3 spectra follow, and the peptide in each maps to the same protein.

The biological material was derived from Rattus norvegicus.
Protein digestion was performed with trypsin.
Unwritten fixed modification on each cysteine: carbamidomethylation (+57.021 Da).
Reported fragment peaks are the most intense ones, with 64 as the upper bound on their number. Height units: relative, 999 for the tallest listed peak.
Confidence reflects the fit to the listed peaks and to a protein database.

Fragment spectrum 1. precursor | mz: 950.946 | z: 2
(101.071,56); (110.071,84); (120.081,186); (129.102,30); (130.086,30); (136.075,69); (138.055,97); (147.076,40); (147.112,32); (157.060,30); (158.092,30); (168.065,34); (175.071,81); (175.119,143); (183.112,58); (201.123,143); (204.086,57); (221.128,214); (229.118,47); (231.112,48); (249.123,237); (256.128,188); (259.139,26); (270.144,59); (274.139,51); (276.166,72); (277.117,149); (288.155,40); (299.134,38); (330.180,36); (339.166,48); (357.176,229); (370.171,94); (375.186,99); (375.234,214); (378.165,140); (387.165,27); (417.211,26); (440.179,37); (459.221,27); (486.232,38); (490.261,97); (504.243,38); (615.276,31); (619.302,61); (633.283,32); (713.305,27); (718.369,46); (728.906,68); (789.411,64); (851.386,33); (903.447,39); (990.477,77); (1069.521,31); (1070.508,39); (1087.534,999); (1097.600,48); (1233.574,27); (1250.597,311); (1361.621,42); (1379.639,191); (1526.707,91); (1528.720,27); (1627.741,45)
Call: SSVTFEYPSNAVEDVTR 0.99
Fragment annotation: 1087.534 [y10] | 1250.597 [y11] | 249.123 [internal-TF] | 357.176 [b4-18] | 221.128 [internal-TF-28] | 375.234 [y3] | 1379.639 [y12] | 256.128 [b3-18] | 120.081 [imm. F] | 277.117 [internal-FE] | 175.119 [y1] | 201.123 [internal-VT] | 378.165 [internal-TFE] | 375.186 [b4] | 490.261 [y4] | 370.171 [internal-PSNA] | 1526.707 [y13] | 175.071 [b2] | 990.477 [y9] | 276.166 [y2] | 136.075 [imm. Y] | 789.411 [y7] | 619.302 [y5] | 270.144 [internal-SVT-18] | 183.112 [internal-VT-18] | 274.139 [b3] | 231.112 [internal-TF-18] | 229.118 [internal-VE] | 718.369 [y6] | 1627.741 [y14] | 1361.621 [y12-18] | 147.076 [a2] | 288.155 [internal-SVT] | 1070.508 [y10-17] | 903.447 [y8] | 299.134 [internal-PSN] | 504.243 [b5-18] | 440.179 [internal-FEY] | 633.283 [b6-18] | 1069.521 [y10-18] | 157.060 [b2-18] | 158.092 [y1-17] | 1233.574 [y11-17] | 259.139 [y2-17]

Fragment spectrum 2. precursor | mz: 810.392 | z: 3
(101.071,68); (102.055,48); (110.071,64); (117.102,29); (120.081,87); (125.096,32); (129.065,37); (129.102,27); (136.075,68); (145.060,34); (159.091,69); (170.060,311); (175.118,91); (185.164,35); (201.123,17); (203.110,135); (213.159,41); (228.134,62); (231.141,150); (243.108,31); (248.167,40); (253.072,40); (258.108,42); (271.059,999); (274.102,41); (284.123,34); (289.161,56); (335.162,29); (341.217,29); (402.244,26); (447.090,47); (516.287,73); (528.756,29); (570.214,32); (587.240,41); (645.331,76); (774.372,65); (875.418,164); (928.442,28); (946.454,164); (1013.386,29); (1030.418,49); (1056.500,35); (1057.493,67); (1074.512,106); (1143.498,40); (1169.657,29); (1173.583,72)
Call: SGEANQWEQLLVQATEENLNR 0.99
Fragment annotation: 875.418 [y7] | 946.454 [y8] | 1074.512 [y9] | 175.118 [y1] | 645.331 [y5] | 516.287 [y4] | 1173.583 [y10] | 159.091 [imm. W] | 101.071 [imm. Q] | 1057.493 [y9-17] | 774.372 [y6] | 289.161 [y2] | 1030.418 [b9] | 102.055 [imm. E] | 258.108 [internal-GEA] | 274.102 [b3] | 587.240 [b6] | 1143.498 [b10] | 1056.500 [y9-18] | 145.060 [b2] | 570.214 [b6-17] | 341.217 [internal-LVQ] | 1013.386 [b9-17] | 528.756 [y9-18^2] | 928.442 [y8-18] | 402.244 [y3]

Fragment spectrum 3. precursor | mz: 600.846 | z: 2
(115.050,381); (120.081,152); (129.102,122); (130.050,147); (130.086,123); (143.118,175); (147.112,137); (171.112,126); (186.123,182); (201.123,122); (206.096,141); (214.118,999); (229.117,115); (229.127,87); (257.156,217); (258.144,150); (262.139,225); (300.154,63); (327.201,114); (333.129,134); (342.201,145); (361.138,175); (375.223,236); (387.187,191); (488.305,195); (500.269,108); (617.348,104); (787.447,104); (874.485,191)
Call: [Carbamyl]-AVLSAVELLDK 0.85
Fragment annotation: 214.118 [b2] | 115.050 [b1] | 375.223 [y3] | 262.139 [y2] | 488.305 [y4] | 387.187 [internal-SAVE] | 874.485 [y8] | 186.123 [a2] | 143.118 [internal-AV-28] | 258.144 [internal-SAV] | 342.201 [internal-VEL] | 147.112 [y1] | 171.112 [internal-AV] | 130.086 [y1-17] | 201.123 [internal-LS] | 129.102 [y1-18] | 229.117 [internal-VE] | 327.201 [b3] | 787.447 [y7] | 617.348 [y5] | 300.154 [internal-AVE]

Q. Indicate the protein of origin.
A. Inter alpha-trypsin inhibitor, heavy chain 4 (Itih4, F7EYF5).

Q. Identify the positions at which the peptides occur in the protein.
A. SGEANQWEQLLVQATEENLNR (316-336), AVLSAVELLDK (355-365), SSVTFEYPSNAVEDVTR (463-479).

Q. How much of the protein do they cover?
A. 5%, that is 49 of 933 residues.